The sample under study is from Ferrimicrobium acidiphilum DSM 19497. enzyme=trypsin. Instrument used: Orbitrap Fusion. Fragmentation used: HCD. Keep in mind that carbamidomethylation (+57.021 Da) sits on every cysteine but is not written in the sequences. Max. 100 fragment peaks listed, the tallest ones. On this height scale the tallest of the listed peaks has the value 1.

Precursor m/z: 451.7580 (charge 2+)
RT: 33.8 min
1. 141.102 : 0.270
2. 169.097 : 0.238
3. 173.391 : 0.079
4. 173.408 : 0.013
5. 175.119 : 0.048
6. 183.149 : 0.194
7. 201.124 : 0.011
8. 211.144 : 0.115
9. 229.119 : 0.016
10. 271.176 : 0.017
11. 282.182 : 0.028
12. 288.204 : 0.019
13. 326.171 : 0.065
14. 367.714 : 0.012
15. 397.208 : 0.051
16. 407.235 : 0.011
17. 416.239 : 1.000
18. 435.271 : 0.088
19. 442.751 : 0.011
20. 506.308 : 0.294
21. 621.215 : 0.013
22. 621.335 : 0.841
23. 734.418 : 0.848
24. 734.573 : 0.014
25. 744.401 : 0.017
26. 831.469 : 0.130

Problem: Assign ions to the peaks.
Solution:
175.119 y1 +R
288.204 y2 +L
435.271 y3 +F
506.308 y4 +A
621.335 y5 +D
734.418 y6 +L
367.714 y6(2+)
831.469 y7 +P
416.239 y7(2+)
169.097 b2 +AP
282.182 b3 +L
397.208 b4 +D
271.176 y2-NH3
407.235 y7-H2O(2+)
141.102 a2
442.751 prec-H2O(2+)
183.149 internal PL-CO
201.124 internal LD-CO
211.144 internal PL
229.119 internal LD
326.171 internal PLD

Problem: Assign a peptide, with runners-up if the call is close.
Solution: {"APLDAFLR": "very strong, 99%"}

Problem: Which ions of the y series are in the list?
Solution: y1, y2, y3, y4, y5, y6 and y7.

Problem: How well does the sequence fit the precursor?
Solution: With a calculated m/z of 451.7584, the error comes to -0.8 ppm.

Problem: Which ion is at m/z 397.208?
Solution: The annotation at m/z 397.208 is b4, which stands for the first 4 residues (APLD), charge 1+.

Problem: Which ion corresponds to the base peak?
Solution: mz=416.239; ion=y7(2+); description=the last 7 residues (PLDAFLR), charge 2+